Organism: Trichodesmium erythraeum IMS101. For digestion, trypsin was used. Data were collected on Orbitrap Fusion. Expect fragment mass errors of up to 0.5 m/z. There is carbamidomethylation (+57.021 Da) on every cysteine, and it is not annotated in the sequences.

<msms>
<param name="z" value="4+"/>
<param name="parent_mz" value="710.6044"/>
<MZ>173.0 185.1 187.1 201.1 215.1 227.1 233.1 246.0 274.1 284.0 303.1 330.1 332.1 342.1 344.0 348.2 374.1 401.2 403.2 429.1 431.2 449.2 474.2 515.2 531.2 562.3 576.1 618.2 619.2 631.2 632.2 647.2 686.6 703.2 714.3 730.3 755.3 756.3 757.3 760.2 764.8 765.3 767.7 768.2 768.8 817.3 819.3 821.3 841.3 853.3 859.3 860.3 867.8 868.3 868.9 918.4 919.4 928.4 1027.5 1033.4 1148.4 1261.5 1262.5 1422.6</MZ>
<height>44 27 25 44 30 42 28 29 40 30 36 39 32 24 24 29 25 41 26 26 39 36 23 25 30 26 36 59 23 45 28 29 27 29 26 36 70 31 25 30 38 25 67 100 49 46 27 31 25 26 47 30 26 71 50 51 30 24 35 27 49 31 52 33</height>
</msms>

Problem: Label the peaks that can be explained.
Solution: 303.1 is y2+ | 531.2 is y4+ | 618.2 is y5+ | 755.3 is y6+ | 918.4 is y7+ | 1033.4 is y8+ | 1148.4 is y9+ | 1261.5 is y10+ | 631.2 is y10++ | 768.2 is y12++ | 817.3 is y13++ | 868.3 is y14++ | 215.1 is b2+ | 330.1 is b3+ | 429.1 is b4+ | 576.1 is b5+ | 730.3 is b7+ | 859.3 is b8+ | 841.3 is b8-H2O+ | 187.1 is a2+ | 401.2 is y3-NH3+ or a4+ | 619.2 is y5+ isotope | 756.3 is y6+ isotope | 860.3 is b8+ isotope | 919.4 is y7+ isotope

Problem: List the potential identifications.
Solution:
#1 ITDVFGPEFVTVICLDDYHSLDRK - firm, 99%

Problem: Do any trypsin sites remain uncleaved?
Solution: 1, namely after R23.

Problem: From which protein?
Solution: phosphoribulokinase (Tery_3654, Q10YF7), residues 27 to 50.

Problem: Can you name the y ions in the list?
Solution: y2, y4, y5, y6, y7, y8, y9, y10, y12, y13 and y14.